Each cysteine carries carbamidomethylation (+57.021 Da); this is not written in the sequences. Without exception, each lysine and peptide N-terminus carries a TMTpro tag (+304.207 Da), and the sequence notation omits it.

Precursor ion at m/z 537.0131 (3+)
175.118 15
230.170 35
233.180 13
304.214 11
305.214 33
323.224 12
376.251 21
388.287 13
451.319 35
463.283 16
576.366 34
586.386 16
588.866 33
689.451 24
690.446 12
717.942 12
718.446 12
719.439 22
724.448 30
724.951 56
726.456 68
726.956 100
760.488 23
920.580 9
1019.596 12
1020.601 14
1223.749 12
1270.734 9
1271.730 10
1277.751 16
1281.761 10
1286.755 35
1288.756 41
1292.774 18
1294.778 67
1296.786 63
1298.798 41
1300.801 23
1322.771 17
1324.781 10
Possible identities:
  GTLLALERK, probability 99%
Molecular formula: C60[13C]14H131N15[15N]4O19 | Intensity explained: 21% | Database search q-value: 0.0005 | Residues the ladder does not order: G1-T2, L6-E7
Identified fragments: 304.214 = y2++, 305.214 = whole tag, 451.319 = y1+, 463.283 = b2+, 576.366 = b3+, 689.451 = b4+, 718.446 = y3-H2O+, 719.439 = y3-NH3+, 760.488 = b5+, 920.580 = y5+

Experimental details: Origin (species): Homo sapiens. Proteolytic enzyme: trypsin. Setup: Orbitrap Exploris 480, HCD.